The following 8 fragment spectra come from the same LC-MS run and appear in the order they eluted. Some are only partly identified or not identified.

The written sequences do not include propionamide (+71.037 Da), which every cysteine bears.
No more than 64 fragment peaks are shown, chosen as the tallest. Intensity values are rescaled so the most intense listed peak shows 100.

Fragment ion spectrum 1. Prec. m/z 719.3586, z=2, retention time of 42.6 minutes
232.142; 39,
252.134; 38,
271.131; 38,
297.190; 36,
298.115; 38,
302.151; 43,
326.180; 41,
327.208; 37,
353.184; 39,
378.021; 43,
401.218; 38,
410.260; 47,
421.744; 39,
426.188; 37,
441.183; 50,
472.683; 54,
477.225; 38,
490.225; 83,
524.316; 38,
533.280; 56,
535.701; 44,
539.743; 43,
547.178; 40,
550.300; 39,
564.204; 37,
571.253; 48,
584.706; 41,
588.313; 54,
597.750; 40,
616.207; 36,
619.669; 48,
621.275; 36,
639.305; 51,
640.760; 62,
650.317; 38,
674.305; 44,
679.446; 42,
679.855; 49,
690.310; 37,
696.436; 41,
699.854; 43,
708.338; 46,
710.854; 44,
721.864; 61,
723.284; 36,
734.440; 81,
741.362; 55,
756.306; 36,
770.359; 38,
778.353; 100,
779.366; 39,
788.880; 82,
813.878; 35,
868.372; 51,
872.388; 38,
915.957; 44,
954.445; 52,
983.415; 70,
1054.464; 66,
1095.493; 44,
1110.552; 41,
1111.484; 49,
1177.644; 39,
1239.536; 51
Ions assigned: {"232.142": "y2 +GR", "778.353": "y7", "1054.464": "y9 +EF", "1111.484": "y10 +G", "1239.536": "y12 +GA", "327.208": "b4", "302.151": "y3-NH3"}
Best hit: VVGAGEFGEVCSGR
P(correct): 0.45

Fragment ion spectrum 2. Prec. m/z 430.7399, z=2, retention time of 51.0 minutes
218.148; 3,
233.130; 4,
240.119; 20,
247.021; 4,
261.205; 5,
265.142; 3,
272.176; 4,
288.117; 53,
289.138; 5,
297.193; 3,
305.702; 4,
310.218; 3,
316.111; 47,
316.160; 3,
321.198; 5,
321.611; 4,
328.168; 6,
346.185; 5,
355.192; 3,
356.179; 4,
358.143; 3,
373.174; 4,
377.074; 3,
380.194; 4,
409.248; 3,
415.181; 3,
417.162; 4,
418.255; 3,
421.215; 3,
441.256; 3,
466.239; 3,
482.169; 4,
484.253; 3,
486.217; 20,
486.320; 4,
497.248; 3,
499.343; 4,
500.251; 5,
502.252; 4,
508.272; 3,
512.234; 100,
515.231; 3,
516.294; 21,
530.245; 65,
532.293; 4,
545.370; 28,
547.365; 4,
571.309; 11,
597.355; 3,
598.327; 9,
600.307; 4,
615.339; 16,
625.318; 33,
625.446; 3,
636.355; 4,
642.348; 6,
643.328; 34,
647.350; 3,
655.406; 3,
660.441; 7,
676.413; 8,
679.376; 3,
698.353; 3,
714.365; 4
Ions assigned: none
Best hit: none found

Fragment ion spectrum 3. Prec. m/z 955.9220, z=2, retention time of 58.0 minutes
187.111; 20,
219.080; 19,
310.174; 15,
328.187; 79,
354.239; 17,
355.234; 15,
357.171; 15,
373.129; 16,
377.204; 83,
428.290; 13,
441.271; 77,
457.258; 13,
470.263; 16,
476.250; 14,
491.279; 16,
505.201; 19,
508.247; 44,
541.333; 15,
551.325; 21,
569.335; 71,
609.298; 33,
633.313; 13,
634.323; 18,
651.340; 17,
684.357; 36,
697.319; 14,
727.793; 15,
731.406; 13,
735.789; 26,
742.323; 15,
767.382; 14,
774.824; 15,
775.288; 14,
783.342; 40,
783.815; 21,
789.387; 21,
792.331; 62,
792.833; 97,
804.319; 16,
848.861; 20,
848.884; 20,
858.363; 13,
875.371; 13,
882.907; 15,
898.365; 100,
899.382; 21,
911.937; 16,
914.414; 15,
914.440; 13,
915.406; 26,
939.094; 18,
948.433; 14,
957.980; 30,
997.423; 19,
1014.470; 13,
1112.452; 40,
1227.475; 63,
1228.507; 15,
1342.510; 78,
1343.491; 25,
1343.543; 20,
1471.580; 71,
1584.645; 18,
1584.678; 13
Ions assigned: {"377.204": "y3 +TEK", "508.247": "y4 +M", "609.298": "y5 +T", "783.342": "y6 +C", "898.365": "y7 +D", "997.423": "y8 +V", "1112.452": "y9 +D", "1227.475": "y10 +D", "1342.510": "y11 +D", "735.789": "y12^2+ +Q", "792.331": "y13^2+ +L", "848.884": "y14^2+ +I", "328.187": "b3 +DVI", "441.271": "b4 +L", "569.335": "b5 +Q", "684.357": "b6 +D", "914.414": "b8 +DD", "783.815": "y13-NH3^2+", "310.174": "b3-H2O", "551.325": "b5-H2O", "187.111": "a2", "541.333": "a5", "355.234": "internal ILQ", "470.263": "internal ILQD", "792.833": "y13^2+ iso1"}
Best hit: DVILQDDDVDCTMTEK
P(correct): 0.99
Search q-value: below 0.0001 | From protein: Protein kinase C epsilon type (PRKCE, Q02156)

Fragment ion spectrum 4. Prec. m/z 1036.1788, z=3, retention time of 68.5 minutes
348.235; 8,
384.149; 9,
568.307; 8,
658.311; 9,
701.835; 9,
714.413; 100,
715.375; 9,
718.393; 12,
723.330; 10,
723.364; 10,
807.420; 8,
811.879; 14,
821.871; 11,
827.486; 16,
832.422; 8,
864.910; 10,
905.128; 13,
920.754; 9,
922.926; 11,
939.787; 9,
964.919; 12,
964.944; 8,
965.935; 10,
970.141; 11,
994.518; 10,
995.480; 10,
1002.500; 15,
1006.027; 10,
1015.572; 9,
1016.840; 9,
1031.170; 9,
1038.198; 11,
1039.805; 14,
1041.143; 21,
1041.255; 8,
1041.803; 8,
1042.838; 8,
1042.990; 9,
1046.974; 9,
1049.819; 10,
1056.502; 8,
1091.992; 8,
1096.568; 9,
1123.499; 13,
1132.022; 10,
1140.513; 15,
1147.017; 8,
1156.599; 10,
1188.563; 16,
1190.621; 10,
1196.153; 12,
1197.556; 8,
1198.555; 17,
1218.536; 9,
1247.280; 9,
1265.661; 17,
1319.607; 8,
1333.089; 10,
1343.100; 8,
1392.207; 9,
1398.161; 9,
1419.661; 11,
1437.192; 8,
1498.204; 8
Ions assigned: {"714.413": "y7", "827.486": "y8 +L", "1015.572": "y10 +ST", "1265.661": "y12 +SY", "718.393": "y14^2+ +GL", "658.311": "b6", "723.330": "b13^2+", "964.944": "b18^2+", "1140.513": "b21^2+ +YST", "1437.192": "b27^2+", "1188.563": "b22-NH3^2+", "568.307": "internal PGNVIS"}
Best hit: ISLNDDEEEKGTNPEGLSYSTLPGNVISK
P(correct): 0.90
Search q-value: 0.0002 | From protein: Adhesion G protein-coupled receptor B3 (ADGRB3, O60242)

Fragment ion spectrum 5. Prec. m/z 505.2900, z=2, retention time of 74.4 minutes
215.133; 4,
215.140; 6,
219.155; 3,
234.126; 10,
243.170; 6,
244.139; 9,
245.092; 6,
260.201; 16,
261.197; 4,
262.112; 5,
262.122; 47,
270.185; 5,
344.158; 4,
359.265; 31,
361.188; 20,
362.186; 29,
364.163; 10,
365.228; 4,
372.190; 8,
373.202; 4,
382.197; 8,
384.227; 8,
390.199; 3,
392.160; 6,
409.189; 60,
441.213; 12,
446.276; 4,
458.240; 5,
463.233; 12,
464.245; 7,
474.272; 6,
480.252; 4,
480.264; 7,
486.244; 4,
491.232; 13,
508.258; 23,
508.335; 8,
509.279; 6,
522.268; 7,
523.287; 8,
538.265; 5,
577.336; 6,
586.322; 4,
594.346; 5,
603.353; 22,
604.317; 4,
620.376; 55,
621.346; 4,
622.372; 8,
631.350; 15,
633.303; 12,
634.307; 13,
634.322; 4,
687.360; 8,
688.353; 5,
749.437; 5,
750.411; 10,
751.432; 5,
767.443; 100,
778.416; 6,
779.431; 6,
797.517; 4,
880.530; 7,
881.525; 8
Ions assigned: {"359.265": "y3 +VLK", "620.376": "y5 +NF", "767.443": "y6 +F", "384.227": "y6^2+", "880.530": "y7 +I", "390.199": "b3 +EIF", "243.170": "y2-NH3", "603.353": "y5-NH3", "750.411": "y6-NH3", "372.190": "b3-H2O", "633.303": "b5-H2O", "215.140": "a2", "361.188": "internal NFV", "409.189": "internal FNF", "474.272": "internal NFVL", "508.258": "internal FNFV", "522.268": "internal IFNF"}
Best hit: EIFNFVLK
P(correct): 0.90
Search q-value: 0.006 | From protein: DNA-dependent protein kinase catalytic subunit (PRKDC, P78527)

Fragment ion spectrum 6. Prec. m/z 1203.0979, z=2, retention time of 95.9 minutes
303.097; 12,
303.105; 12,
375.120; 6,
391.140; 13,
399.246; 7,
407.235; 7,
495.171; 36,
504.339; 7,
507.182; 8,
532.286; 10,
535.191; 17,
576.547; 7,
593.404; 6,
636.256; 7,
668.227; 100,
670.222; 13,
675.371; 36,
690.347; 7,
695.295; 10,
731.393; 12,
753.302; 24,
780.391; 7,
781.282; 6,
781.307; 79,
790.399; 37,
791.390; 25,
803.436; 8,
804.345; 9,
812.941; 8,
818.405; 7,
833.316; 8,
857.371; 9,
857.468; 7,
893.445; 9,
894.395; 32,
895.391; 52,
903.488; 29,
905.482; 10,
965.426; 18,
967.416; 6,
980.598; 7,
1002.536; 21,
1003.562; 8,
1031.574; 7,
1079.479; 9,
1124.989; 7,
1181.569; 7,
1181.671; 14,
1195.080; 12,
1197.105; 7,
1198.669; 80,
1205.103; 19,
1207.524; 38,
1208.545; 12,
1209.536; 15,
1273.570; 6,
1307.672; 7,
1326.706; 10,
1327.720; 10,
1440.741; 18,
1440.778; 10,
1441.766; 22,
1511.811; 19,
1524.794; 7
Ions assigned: none
Best hit: unassigned

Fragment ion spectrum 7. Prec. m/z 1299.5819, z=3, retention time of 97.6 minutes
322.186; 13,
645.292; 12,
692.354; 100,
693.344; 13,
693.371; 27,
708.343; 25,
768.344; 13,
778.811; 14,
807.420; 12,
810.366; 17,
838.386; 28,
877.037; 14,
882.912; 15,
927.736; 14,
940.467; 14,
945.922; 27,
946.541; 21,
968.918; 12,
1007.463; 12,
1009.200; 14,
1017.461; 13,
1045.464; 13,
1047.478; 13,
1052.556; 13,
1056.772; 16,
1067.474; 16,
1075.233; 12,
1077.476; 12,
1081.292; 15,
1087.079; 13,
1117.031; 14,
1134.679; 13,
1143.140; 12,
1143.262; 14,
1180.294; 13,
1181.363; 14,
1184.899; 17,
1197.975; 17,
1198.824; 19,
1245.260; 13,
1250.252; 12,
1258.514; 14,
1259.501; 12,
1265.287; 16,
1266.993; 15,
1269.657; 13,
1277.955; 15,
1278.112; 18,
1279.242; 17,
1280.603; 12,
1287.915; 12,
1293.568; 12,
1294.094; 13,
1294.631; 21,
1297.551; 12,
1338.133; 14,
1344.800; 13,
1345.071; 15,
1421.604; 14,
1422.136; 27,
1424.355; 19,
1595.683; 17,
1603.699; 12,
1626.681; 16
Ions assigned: {"322.186": "y2 +FR", "708.343": "y6", "807.420": "y7 +V", "945.922": "y17^2+", "1117.031": "y20^2+ +TLQ", "645.292": "b5", "1293.568": "p-H2O^3+"}
Best hit: CVEELPEWNFDGSSTLQSEGSNSDMYLVPAAM(ox)FR
P(correct): 0.35
Other possibilities: CVEELPEWNFDGSSTLQSEGSNSDM(ox)YLVPAAMFR (0.25)

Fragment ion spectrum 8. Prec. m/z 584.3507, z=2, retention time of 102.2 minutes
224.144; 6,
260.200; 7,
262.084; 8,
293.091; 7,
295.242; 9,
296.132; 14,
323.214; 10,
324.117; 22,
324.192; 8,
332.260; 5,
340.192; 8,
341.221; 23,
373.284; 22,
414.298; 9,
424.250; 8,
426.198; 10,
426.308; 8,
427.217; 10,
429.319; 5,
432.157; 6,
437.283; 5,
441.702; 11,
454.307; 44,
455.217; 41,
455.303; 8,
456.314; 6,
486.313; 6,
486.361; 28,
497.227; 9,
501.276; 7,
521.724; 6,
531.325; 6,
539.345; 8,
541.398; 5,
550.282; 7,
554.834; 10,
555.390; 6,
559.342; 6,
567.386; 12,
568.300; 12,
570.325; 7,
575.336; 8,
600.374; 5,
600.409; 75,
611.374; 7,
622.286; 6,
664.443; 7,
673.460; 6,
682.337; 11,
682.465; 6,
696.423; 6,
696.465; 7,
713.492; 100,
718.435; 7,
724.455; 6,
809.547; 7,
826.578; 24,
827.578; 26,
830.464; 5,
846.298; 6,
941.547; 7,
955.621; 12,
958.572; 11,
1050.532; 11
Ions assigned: none
Best hit: none found

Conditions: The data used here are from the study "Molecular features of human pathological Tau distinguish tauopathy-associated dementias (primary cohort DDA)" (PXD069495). Organism of origin: Homo sapiens. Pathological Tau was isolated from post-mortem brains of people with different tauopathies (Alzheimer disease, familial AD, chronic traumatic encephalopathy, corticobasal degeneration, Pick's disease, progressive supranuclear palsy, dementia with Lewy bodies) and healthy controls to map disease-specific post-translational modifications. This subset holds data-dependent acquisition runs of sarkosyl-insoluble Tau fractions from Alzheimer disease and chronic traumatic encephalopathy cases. Sample details: material: cerebral cortex; clinical group: chronic traumatic encephalopathy; extract: sarkosyl-insoluble fraction. The proteins were cleaved with trypsin. Measurements were performed with timsTOF Pro as the instrument.